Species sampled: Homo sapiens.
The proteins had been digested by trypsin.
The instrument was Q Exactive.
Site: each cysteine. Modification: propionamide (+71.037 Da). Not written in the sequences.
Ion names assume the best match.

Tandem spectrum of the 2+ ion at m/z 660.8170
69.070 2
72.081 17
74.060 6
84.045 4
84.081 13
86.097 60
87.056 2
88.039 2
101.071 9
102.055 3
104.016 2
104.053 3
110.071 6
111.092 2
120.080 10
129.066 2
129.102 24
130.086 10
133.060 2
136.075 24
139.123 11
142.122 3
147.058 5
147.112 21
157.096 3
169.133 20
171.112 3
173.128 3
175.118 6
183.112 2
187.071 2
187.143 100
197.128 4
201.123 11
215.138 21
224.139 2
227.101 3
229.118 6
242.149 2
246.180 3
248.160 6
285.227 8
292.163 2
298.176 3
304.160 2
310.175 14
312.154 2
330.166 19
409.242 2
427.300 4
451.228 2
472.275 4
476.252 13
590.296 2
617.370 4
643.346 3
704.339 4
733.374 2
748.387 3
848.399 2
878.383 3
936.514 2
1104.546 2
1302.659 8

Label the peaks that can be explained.
187.14 [a2] | 86.10 [immonium L/I] | 129.10 [y1-18] | 215.14 [b2] | 147.11 [y1] | 330.17 [b3] | 476.25 [y4] | 84.08 [immonium K-17] | 201.12 [internal-ID-28] | 130.09 [y1-17] | 248.16 [y2] | 74.06 [a1] | 229.12 [internal-ID] | 197.13 [b2-18] | 704.34 [y6] | 878.38 [y7] | 104.05 [immonium M] | 88.04 [immonium D] | 590.30 [y5] | 87.06 [immonium N] | 312.15 [b3-18]

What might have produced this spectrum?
{"TIDLCNNPMTK": "99%"}